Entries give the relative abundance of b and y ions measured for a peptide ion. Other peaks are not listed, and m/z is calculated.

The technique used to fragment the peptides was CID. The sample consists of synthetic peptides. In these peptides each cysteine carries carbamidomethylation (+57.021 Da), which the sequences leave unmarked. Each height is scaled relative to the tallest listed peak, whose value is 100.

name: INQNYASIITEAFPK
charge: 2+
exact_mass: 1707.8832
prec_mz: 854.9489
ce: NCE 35
mz_values: [244.166, 356.193, 391.234, 459.768, 462.271, 470.236, 503.284, 591.314, 633.299, 692.361, 704.336, 741.385, 791.368, 798.407, 805.445, 904.452, 918.529, 1005.562, 1017.536, 1076.599, 1118.584, 1239.662, 1247.627, 1318.664, 1353.705, 1465.732, 1481.763, 1562.785]
intensity_values: [5, 5, 20, 2, 9, 4, 3, 16, 23, 36, 11, 32, 6, 12, 59, 13, 26, 62, 11, 100, 3, 30, 4, 13, 30, 22, 8, 1]
annotation: ["y2", "b3", "y3", "y8++", "y4", "b4", "y9++", "y5", "b5", "y6", "b6", "y13++", "b7", "y14++", "y7", "b8", "y8", "y9", "b9", "y10", "b10", "y11", "b11", "b12", "y12", "b13", "y13", "b14"]

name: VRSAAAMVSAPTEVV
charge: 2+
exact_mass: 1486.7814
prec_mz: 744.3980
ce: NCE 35
mz_values: [217.155, 256.177, 346.197, 414.246, 485.283, 521.279, 544.298, 556.320, 571.803, 615.335, 636.324, 685.858, 687.361, 694.864, 702.367, 786.429, 801.435, 873.461, 932.476, 944.498, 1003.513, 1074.550, 1142.599, 1232.619, 1271.641]
intensity_values: [1, 1, 2, 3, 7, 4, 69, 15, 3, 17, 56, 85, 30, 4, 27, 57, 14, 20, 6, 100, 2, 2, 3, 2, 10]
annotation: ["y2", "b2", "y3", "b4", "b5", "b11++", "y5", "b6", "b12++", "y6", "b13++", "b14++", "b7", "y14++", "y7", "b8", "y8", "b9", "y9", "b10", "y10", "y11", "b12", "y13", "b13"]

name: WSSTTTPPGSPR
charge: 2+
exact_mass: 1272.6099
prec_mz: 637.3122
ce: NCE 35
mz_values: [272.172, 274.119, 359.204, 416.225, 462.198, 500.757, 513.278, 563.246, 610.331, 664.294, 711.378, 812.426, 913.474, 915.421, 1000.506, 1002.453, 1087.538]
intensity_values: [3, 4, 2, 1, 1, 3, 3, 3, 100, 8, 20, 10, 6, 1, 13, 4, 2]
annotation: ["y2", "b2", "y3", "y4", "b4", "y10++", "y5", "b5", "y6", "b6", "y7", "y8", "y9", "b9", "y10", "b10", "y11"]

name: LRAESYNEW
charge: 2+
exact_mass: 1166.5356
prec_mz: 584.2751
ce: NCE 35
mz_values: [205.097, 270.192, 334.140, 341.230, 417.709, 448.183, 470.272, 482.230, 527.733, 557.304, 611.246, 698.278, 720.367, 827.321, 834.410, 898.358, 963.453]
intensity_values: [35, 7, 6, 2, 2, 7, 18, 29, 2, 21, 3, 9, 21, 1, 24, 5, 100]
annotation: ["y1", "b2", "y2", "b3", "b7++", "y3", "b4", "b8++", "y8++", "b5", "y4", "y5", "b6", "y6", "b7", "y7", "b8"]

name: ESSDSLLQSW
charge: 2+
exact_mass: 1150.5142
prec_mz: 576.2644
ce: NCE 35
mz_values: [205.097, 217.082, 292.129, 304.114, 419.141, 420.188, 506.173, 533.272, 619.257, 646.356, 732.341, 733.388, 860.400, 947.432, 1022.479]
intensity_values: [55, 3, 71, 3, 8, 54, 9, 100, 75, 20, 48, 17, 52, 49, 15]
annotation: ["y1", "b2", "y2", "b3", "b4", "y3", "b5", "y4", "b6", "y5", "b7", "y6", "b8", "b9", "y9"]

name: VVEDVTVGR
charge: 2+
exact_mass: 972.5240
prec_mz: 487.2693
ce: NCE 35
mz_values: [175.119, 199.144, 232.140, 328.187, 331.209, 388.201, 432.257, 437.735, 443.214, 531.325, 542.282, 643.330, 646.352, 742.398, 775.394, 799.420, 874.463]
intensity_values: [13, 33, 14, 8, 16, 14, 38, 7, 11, 7, 21, 7, 24, 4, 100, 5, 2]
annotation: ["y1", "b2", "y2", "b3", "y3", "y7++", "y4", "y8++", "b4", "y5", "b5", "b6", "y6", "b7", "y7", "b8", "y8"]